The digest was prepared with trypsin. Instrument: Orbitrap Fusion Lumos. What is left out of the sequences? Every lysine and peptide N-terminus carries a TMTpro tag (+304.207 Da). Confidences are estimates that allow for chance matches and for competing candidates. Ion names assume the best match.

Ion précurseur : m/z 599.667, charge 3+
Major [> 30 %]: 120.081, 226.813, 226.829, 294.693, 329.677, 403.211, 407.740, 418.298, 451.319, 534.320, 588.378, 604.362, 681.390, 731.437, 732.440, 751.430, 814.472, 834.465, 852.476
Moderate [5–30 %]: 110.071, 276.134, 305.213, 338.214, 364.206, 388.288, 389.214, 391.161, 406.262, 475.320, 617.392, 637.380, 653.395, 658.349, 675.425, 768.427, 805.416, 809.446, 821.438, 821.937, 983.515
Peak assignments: y1 +K at 451.32; y2 +H at 588.38; y2++ at 294.69; y4 +PE at 814.47; y4++ at 407.74; b1 +L at 418.30; b2 +G at 475.32; b3 +E at 604.36; b4 +F at 751.43; b5 +T at 852.48; b6 +M at 983.52; b5-H2O at 834.47; imm(H) at 110.07; imm(F) at 120.08; whole tag at 305.21
Putative peptide: LGEFTMPEHK (near certain)
Molecular formula: C69[13C]14H131N15[15N]4O22S
Theoretical neutral mass: 1795.9788 Da
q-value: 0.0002
Order taken from the database: P7-E8